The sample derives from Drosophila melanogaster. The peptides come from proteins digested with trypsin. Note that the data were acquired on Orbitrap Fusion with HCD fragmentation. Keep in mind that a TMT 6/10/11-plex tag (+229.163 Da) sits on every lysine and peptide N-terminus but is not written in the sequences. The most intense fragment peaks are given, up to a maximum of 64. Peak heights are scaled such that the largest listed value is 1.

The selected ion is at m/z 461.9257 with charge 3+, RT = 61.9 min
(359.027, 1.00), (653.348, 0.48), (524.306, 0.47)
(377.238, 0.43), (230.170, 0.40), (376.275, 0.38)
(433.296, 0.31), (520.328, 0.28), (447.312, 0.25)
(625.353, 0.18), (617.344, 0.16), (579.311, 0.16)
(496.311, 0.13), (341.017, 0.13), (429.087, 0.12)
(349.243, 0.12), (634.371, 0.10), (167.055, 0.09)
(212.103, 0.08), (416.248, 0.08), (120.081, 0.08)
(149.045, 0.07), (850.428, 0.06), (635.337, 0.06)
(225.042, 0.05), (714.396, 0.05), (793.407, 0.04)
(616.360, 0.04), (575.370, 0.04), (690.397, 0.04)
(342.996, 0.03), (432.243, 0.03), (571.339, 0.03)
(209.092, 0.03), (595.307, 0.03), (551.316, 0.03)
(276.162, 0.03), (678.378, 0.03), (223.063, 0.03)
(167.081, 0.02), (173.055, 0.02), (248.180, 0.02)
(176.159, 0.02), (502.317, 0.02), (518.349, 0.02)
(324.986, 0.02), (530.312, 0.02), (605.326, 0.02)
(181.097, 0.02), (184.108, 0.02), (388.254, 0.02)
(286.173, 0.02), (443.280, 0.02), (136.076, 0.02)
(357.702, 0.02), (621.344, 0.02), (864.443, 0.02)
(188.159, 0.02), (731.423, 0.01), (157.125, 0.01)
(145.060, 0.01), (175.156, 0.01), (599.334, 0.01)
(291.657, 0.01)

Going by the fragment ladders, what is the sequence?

Precursor at m/z 461.9257 and 3+, hence neutral mass 1382.755 Da.

y ladder, starting at 19.018 for water plus a proton, read from the C-terminus:
y1 376.275: +357.257 = K(+229.16)
y2 433.296: +57.021 = G
y3 520.328: +87.032 = S
y4 634.371: +114.043 = N
y5 731.423: +97.052 = P
Last y ion to MH+: 652.34 = an unassigned stretch

b series, N-terminal residue first, counted from a proton (1.007):
b1 377.238: +376.231 = F with the terminal +229.16
b2 524.306: +147.068 = F
b3 653.348: +129.042 = E
b5 864.443: +211.095 = a gap that may be N + P (this step gives no order)
Subtract the last b ion from the whole peptide (MH+, less water): 501.31 = an unassigned stretch

This spectrum was matched to FFEPNSGK, which has a computed mass of 1382.760 Da.

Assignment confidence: almost certain, 99%
Annotation:
  653.348 b3
  524.306 b2
  377.238 b1
  230.170 tag ion
  376.275 y1
  433.296 y2
  520.328 y3
  625.353 a3
  617.344 y4-NH3
  496.311 a2
  349.243 a1
  634.371 y4
  212.103 internal PN
  120.081 immonium F
  635.337 b3-H2O
  714.396 y5-NH3
  616.360 y4-H2O
  502.317 y3-H2O
  184.108 internal PN-CO
  357.702 y5-NH3 2+
  864.443 b5
  731.423 y5
  145.060 internal SG